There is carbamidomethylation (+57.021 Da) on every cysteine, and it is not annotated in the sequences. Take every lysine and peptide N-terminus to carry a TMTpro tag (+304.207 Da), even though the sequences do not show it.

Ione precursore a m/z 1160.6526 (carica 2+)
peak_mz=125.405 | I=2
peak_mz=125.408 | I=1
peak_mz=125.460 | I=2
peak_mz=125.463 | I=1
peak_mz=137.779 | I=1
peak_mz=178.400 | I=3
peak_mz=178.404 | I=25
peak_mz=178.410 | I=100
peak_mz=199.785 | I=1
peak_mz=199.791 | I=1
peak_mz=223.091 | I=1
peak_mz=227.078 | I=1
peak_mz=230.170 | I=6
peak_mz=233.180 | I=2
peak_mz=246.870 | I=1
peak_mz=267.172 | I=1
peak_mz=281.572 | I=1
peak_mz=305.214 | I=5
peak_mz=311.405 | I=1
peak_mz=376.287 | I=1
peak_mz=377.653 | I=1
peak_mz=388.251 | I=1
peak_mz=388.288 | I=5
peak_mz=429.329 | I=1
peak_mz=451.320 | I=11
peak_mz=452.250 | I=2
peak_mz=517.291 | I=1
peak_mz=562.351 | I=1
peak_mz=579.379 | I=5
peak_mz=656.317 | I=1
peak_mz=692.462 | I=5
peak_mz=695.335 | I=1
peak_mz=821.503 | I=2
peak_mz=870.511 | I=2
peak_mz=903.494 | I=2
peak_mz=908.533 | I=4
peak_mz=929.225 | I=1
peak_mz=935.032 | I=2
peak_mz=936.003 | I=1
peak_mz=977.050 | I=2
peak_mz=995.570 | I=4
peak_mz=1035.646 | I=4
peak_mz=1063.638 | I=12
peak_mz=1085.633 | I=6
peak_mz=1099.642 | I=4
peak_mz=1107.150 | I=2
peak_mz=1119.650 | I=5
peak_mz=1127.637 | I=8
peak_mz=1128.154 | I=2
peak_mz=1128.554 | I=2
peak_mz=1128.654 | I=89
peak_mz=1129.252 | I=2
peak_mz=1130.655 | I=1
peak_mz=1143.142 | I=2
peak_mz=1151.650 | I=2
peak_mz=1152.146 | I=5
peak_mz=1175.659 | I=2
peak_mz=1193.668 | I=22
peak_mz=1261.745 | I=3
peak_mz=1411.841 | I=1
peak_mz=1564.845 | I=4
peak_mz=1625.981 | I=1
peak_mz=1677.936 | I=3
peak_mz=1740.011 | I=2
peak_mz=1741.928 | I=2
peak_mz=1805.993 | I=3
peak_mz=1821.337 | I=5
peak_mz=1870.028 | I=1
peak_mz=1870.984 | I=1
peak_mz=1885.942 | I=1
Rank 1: M[Oxidation]ENKPTSSELQK 99%
Modifications: oxidation on M1 | Molecular formula: C81[13C]21H173N19[15N]6O32S | Precursor mass error: -0.8 ppm | Intensity explained: 50% | Protein's organism: Homo sapiens | Precursor neutral mass: 2319.291 Da
Peak annotations: 451.320 y1, 579.379 y2, 692.462 y3, 821.503 y4, 908.533 y5, 995.570 y6, 1193.668 y8, 1625.981 y9, 1740.011 y10, 870.511 y10^2, 935.032 y11^2, 452.250 b1, 695.335 b3, 1127.637 b4, 1741.928 b10, 562.351 y2-NH3, 1175.659 y8-H2O, 517.291 b2-CH4SO, 1063.638 b4-CH4SO, 1261.745 b6-CH4SO, 1564.845 b9-CH4SO, 1677.936 b10-CH4SO, 1805.993 b11-CH4SO, 1099.642 a4, 1128.654 parent-CH4SO^2, 1151.650 parent-H2O^2, 1152.146 parent-NH3^2, 305.214 intact tag

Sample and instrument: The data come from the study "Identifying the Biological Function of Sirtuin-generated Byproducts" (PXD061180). The sample was obtained from Homo sapiens. Conditions of this sample: strain: HCT116; material: cell lysate; extract: soluble fraction after 48-58 °C heat gradient; multiplexed treatments: water control, O-acetyl-ADP-ribose, ADP-ribose, nicotinamide, NAD, AMP (1 mM each). Digestion was done with trypsin. Instrument: Orbitrap Fusion Lumos (fragmentation by HCD).